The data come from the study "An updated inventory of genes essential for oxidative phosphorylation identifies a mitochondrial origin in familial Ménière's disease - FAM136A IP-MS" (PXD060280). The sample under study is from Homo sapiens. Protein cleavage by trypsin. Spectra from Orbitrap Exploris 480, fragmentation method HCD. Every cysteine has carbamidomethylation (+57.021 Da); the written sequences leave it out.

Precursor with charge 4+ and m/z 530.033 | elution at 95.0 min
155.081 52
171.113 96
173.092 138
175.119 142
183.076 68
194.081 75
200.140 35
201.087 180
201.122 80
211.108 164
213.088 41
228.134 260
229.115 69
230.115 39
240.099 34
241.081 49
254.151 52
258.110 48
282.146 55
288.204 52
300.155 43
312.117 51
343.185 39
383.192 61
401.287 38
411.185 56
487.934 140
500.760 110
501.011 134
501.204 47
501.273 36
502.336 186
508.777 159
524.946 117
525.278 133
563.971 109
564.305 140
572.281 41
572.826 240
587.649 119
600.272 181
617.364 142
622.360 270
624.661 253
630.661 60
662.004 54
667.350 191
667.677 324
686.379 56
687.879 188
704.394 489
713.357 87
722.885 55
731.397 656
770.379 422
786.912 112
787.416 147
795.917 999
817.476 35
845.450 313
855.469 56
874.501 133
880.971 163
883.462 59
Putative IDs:
  VQEAVESMVKSLERENIR (very high)
Chemical formula: C88H153N27O31S
Calculated monoisotopic mass: 2116.0947 Da
Matched intensity: 58%
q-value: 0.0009
Residues whose order the peaks leave open: V1-Q2, S11-N16
Interpreted peaks: y13++ = 795.917, y12++ = 731.397, y14++ = 845.450, y10++ = 622.360, b2 = 228.134, y9++ = 572.826, y11++ = 687.879, int EA = 201.087, b2-NH3 = 211.108, y15++ = 880.971, y8++ = 508.777, y13-H2O++ M+1 = 787.416, y1 = 175.119, y14+++ M+1 = 564.305, y12+++ = 487.934, int EA-CO = 173.092, y15+++ = 587.649, y13-H2O++ = 786.912, y14+++ = 563.971, int AV = 171.113, int SL = 201.122, int EA-H2O = 183.076, y16+++ = 630.661, b4-NH3 = 411.185, y12-NH3++ = 722.885, int EAV-H2O = 282.146, y2 = 288.204, int QE = 258.110, int EAV = 300.155, int QE-CO = 230.115, a2 = 200.140, int QE-H2O = 240.099
Further peaks fit a co-eluting peptide: NDRDVLGISDTLIR/3 at m/z 529.62, with y3 = 401.287, b4 = 501.204, y4 = 502.336, b5 = 600.272, y5 = 617.364, y6 = 704.394, b6 = 713.357, b7 = 770.379, y7 = 817.476, y8 = 874.501, b8 = 883.462